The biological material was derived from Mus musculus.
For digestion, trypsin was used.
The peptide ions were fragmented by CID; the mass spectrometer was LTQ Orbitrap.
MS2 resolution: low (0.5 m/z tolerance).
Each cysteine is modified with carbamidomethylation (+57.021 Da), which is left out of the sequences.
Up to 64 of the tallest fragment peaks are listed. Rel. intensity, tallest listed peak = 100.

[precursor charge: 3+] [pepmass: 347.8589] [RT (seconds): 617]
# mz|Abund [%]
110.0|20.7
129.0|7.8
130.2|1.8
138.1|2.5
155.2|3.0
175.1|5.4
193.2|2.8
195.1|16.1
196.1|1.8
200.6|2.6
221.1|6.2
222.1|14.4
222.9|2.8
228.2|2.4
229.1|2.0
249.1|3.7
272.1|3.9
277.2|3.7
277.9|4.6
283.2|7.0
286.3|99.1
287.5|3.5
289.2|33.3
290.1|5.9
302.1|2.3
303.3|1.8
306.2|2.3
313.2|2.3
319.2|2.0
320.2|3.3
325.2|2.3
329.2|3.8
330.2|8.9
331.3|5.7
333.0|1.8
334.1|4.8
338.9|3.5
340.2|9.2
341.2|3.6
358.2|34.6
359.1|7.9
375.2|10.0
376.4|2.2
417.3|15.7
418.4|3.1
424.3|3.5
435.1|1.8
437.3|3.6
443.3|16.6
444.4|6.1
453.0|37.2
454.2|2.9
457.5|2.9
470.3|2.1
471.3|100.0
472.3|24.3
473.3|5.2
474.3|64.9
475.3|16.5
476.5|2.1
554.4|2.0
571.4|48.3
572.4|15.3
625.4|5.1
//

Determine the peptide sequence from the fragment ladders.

Neutral mass 1040.555 Da (precursor m/z 347.8589, 3+).

Here is the y series, read from the C-terminus and starting from water plus a proton (19.018):
y1 175.1: +156.1 = R
y2 289.2: +114.1 = N
y3 417.3: +128.1 = K/Q
y4 474.3: +57.0 = G
y5 571.4: +97.1 = P
Between the last y ion and the whole peptide (MH+): 470.2 = an open gap

For the b series, read from the N-terminus and start from a proton (1.007):
b2 195.1: +194.1 = a gap that may be G + H, or P + P (this step gives no order)
b3 358.2: +163.1 = Y
b4 471.3: +113.1 = L/I
b6 625.4: +154.1 = a gap that may be G + P (this step gives no order)
Last b ion to MH+ minus water: 398.2 = an open gap

The steps fix {194.1}YLPG(K/Q)NR, where a mass stands for residues that they leave open. Each L may be isoleucine.

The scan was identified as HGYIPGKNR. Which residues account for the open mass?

Gap 194.1 -> HG (194.080)
The peptide's calculated mass is 1040.552 Da.

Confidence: 0.99
Annotation: 110.0 is immonium H | 175.1 is y1 | 195.1 is b2 | 286.3 is y5++ | 289.2 is y2 | 313.2 is b6++ | 330.2 is a3 | 340.2 is b3-H2O | 358.2 is b3 | 359.1 is b3 iso1 | 417.3 is y3 | 418.4 is y3 iso1 | 424.3 is y7++ | 453.0 is y8++ | 471.3 is b4 | 472.3 is b4 iso1 | 474.3 is y4 | 475.3 is y4 iso1 | 571.4 is y5 | 572.4 is y5 iso1 | 625.4 is b6